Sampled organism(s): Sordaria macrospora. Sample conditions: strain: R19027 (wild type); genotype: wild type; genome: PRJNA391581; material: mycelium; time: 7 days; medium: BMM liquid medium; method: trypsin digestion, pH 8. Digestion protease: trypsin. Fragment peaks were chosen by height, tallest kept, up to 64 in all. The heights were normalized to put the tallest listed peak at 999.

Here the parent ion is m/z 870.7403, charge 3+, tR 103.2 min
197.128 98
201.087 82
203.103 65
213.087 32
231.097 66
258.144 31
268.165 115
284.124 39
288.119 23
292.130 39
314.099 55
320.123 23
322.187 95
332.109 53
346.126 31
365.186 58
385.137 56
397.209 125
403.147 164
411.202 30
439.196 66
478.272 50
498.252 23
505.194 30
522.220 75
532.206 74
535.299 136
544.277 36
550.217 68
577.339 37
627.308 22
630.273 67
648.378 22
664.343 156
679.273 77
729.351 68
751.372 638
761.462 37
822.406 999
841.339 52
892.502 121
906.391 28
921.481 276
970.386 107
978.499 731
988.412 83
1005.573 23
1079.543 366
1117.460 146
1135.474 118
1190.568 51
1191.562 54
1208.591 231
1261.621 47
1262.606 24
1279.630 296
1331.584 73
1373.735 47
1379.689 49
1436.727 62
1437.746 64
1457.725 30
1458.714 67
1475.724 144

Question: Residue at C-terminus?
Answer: It is arginine (R).

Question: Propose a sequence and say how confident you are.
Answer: TEN[Deamidated]GFFSGFFPVAETGVASENVFR [high, 99%]

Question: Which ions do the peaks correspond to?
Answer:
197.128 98 PV internal
201.087 82 AE internal
203.103 65 a2
213.087 32 b2-H2O
231.097 66 b2
258.144 31 TGV internal
268.165 115 PVA internal
284.124 39 none
288.119 23 ETG internal
292.130 39 FSG internal
314.099 55 none
320.123 23 N[Deamidated]GF internal
322.187 95 y2
332.109 53 none
346.126 31 b3
365.186 58 none
385.137 56 b4-H2O
397.209 125 PVAE internal
403.147 164 b4
411.202 30 none
439.196 66 GFFS internal
478.272 50 none
498.252 23 PVAET internal
505.194 30 none
522.220 75 a5
532.206 74 b5-H2O
535.299 136 y4
544.277 36 none
550.217 68 b5
577.339 37 none
627.308 22 none
630.273 67 none
648.378 22 none
664.343 156 y5
679.273 77 b6-H2O
729.351 68 none
751.372 638 y6
761.462 37 none
822.406 999 y7
841.339 52 b8
892.502 121 none
906.391 28 none
921.481 276 y8
970.386 107 b9-H2O
978.499 731 y9
988.412 83 b9
1005.573 23 none
1079.543 366 y10
1117.460 146 b10-H2O
1135.474 118 b10
1190.568 51 y22 2+
1191.562 54 y11-NH3
1208.591 231 y11
1261.621 47 y12-H2O
1262.606 24 y12-NH3
1279.630 296 y12
1331.584 73 b12
1373.735 47 none
1379.689 49 none
1436.727 62 none
1437.746 64 none
1457.725 30 y14-H2O
1458.714 67 y14-NH3
1475.724 144 none

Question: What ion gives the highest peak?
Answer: m/z 822.406 is identified as y7, representing the last 7 residues (ASENVFR), charge 1+.

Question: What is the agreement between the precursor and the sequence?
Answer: The calculated m/z is 870.7431, so the error is -3.2 ppm.

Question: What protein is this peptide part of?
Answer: Phytocyanin domain-containing protein (SMACR_01105, A0A8S8ZU43), residues 72 to 95.